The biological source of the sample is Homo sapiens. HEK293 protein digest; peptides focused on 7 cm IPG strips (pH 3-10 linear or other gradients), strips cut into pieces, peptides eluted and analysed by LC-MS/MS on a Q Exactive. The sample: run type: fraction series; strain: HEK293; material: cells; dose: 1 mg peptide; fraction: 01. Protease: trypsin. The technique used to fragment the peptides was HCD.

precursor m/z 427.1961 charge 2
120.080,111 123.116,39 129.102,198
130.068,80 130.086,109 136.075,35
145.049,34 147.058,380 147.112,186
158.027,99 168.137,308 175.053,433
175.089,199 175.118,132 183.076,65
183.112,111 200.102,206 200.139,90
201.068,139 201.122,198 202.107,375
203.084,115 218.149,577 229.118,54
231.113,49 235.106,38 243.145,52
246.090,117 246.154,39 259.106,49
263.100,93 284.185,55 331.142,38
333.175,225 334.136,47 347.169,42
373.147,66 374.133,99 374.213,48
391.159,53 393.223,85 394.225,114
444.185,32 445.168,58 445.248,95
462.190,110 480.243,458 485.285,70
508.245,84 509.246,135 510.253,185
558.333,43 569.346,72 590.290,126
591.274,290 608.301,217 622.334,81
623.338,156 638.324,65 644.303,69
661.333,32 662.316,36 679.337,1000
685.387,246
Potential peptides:
#1 (+43.01)-MAQFDAK (0.99)
PTMs: carbamylation on the N-terminus | Chemical formula: C36H56N10O12S | Backbone bonds with an ion: 6 of 6 | Protein's organism: Homo sapiens | Observed mass: 852.378 Da | Residues whose order the peaks leave open: none
Fragment annotation: y(1) at 147.11 | y(2) at 218.15 | y(3) at 333.18 | y(4) at 480.24 | y(5) at 608.30 | y(6) at 679.34 | b(1) at 175.05 | b(2) at 246.09 | y(1)-H2O at 129.10 | y(1)-NH3 at 130.09 | y(2)-H2O at 200.14 | y(2)-NH3 at 201.12 | y(5)-H2O at 590.29 | y(5)-NH3 at 591.27 | y(6)-H2O at 661.33 | y(6)-NH3 at 662.32 | a(1) at 147.06 | int. AQ at 200.10 | int. FD-CO at 235.11 | int. FD at 263.10 | int. FDA at 334.14 | int. AQF at 347.17 | int. QFD at 391.16 | imm F at 120.08